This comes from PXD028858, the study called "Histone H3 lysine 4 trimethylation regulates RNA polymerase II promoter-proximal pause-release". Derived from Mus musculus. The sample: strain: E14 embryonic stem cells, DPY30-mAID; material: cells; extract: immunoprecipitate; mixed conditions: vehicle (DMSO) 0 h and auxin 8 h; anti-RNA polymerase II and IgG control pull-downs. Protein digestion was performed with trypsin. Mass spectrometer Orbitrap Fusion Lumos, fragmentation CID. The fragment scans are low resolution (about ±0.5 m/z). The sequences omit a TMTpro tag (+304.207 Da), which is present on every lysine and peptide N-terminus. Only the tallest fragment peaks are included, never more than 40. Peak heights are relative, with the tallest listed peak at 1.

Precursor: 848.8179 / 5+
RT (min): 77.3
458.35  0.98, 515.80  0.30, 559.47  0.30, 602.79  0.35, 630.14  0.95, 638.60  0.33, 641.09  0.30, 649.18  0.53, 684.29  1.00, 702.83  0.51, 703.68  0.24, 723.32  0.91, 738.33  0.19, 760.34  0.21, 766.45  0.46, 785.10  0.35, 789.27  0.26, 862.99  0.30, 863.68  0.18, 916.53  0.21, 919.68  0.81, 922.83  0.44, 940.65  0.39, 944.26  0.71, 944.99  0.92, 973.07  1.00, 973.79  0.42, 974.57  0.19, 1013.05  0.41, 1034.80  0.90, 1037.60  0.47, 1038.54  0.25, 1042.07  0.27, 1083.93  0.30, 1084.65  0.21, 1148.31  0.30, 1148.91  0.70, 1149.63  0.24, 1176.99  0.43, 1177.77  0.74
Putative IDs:
1. AVEGEGEPAAAHSDVLTEVEGPVDTAEASSDPHTEK, probability 90%
Theoretical neutral mass: 4239.0588 Da | Precursor error: -1.3 ppm | Explained intensity: 24% | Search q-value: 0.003 | From protein: A-kinase anchor protein 8 (Akap8, Q9DBR0) | Residues: 584-619 | Protein's organism: Mus musculus
Labelled peaks:
458.35  0.98 "?", 515.80  0.30 "y6 2+", 559.47  0.30 "y7 2+", 602.79  0.35 "?", 630.14  0.95 "?", 638.60  0.33 "?", 641.09  0.30 "?", 649.18  0.53 "?", 684.29  1.00 "?", 702.83  0.51 "?", 703.68  0.24 "?", 723.32  0.91 "?", 738.33  0.19 "y11 2+", 760.34  0.21 "?", 766.45  0.46 "?", 785.10  0.35 "?", 789.27  0.26 "y12 2+", 862.99  0.30 "b15 2+", 863.68  0.18 "?", 916.53  0.21 "?", 919.68  0.81 "b16 2+", 922.83  0.44 "?", 940.65  0.39 "?", 944.26  0.71 "?", 944.99  0.92 "?", 973.07  1.00 "?", 973.79  0.42 "?", 974.57  0.19 "?", 1013.05  0.41 "?", 1034.80  0.90 "b18 2+", 1037.60  0.47 "?", 1038.54  0.25 "?", 1042.07  0.27 "?", 1083.93  0.30 "b19 2+", 1084.65  0.21 "?", 1148.31  0.30 "?", 1148.91  0.70 "b20 2+", 1149.63  0.24 "?", 1176.99  0.43 "b21 2+", 1177.77  0.74 "?"